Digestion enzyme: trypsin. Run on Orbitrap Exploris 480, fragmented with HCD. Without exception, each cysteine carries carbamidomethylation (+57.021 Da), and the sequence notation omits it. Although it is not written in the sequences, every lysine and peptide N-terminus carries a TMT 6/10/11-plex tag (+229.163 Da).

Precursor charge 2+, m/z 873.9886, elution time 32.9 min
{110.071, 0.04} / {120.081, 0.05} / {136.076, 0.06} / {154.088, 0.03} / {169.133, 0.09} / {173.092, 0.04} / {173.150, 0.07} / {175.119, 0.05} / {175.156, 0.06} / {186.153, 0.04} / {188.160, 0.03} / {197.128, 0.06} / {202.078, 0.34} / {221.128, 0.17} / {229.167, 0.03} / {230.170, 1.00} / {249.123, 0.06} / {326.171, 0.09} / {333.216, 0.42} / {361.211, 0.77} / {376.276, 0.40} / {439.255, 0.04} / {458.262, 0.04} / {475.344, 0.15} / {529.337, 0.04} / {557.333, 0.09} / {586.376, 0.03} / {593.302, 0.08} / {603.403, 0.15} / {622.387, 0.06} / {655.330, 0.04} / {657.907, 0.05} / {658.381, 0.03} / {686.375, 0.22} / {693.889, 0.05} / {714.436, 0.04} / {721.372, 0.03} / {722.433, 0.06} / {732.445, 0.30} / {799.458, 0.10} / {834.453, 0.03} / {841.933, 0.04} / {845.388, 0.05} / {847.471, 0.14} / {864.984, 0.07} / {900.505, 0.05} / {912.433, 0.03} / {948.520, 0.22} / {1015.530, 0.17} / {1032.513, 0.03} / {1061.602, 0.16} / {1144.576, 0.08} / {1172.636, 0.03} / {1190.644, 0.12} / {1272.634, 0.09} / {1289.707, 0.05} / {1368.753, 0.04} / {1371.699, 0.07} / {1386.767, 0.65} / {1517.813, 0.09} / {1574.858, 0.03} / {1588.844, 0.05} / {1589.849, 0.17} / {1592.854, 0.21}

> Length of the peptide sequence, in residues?
Residue count: 11.

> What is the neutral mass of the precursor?
The value is 1745.963 Da, the product of (m/z − 1.00728) and 2.

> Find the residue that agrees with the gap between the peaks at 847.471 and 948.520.
They sit 101.049 apart, and that matches threonine (T) (residue mass 101.048).

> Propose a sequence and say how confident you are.
1. MPVELTDEQVK | 0.99

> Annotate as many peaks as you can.
cleaved tag at 230.170 | b1 at 361.211 | y10 at 1386.767 | a1 at 333.216 | y1 at 376.276 | y4 at 732.445 | y6 at 948.520 | b4 at 686.375 | b7 at 1015.530 | y7 at 1061.602 | y2 at 475.344 | y3 at 603.403 | y5 at 847.471 | y8 at 1190.644 | b5 at 799.458 | int PVE at 326.171 | b9 at 1272.634 | int PV-CO at 169.133 | b3 at 557.333 | b8 at 1144.576 | parent-H2O++ at 864.984 | b10 at 1371.699 | int PV at 197.128 | b6 at 900.505 | y10++ at 693.889 | y9 at 1289.707 | int PVEL at 439.255 | b2 at 458.262 | y10-H2O at 1368.753 | int PVELTD at 655.330 | y4-H2O at 714.436 | a3 at 529.337 | a4 at 658.381 | y8-H2O at 1172.636 | y3-NH3 at 586.376

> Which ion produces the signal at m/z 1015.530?
The peak at m/z 1015.530 is assigned to b7, which represents the first 7 residues (MPVELTD), charge 1+.

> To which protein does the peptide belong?
Translation initiation factor IF-2 (infB, A0A411DR33, Chryseobacterium indologenes), residues 349 to 359 (other genes whose proteins hold it: 1).

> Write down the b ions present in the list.
b1, b2, b3, b4, b5, b6, b7, b8, b9 and b10.

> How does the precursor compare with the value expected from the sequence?
The m/z should be 873.9892 in theory, so the error is -0.7 ppm.